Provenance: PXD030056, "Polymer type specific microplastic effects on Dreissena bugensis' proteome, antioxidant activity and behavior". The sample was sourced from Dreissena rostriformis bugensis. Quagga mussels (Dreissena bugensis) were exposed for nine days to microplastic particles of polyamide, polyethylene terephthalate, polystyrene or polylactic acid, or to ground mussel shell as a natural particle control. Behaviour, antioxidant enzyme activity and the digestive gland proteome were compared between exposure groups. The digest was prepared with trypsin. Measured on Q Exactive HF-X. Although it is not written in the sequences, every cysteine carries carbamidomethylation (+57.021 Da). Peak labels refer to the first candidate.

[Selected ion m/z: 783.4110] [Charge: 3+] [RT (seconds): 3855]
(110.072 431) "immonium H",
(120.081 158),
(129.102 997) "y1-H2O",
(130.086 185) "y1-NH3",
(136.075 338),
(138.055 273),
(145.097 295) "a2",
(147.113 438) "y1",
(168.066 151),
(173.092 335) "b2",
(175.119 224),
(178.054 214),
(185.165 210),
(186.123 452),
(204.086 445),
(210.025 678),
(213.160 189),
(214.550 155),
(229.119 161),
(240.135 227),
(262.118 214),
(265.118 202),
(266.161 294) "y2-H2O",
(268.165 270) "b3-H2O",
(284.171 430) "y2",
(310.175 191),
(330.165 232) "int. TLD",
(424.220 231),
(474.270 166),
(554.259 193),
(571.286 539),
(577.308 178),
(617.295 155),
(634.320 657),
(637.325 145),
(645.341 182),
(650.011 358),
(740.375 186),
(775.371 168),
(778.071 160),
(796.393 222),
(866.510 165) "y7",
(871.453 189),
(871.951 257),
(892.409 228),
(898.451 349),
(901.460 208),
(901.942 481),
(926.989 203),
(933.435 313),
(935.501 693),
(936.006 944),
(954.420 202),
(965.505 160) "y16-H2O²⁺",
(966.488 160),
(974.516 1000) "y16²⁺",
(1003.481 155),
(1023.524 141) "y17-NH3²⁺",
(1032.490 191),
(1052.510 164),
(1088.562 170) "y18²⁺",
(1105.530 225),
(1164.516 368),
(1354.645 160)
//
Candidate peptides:
1. ATLDPNQREEAEKQLEIVHK (90%)
Modifications: none; Molecular formula: C100H166N30O35; Mass error: -0.9 ppm; Bond coverage: 5 of 19; Precursor neutral mass: 2347.211 Da; Order not shown by the fragments: A1-T2, L3-D4, P5-K13, Q14-V18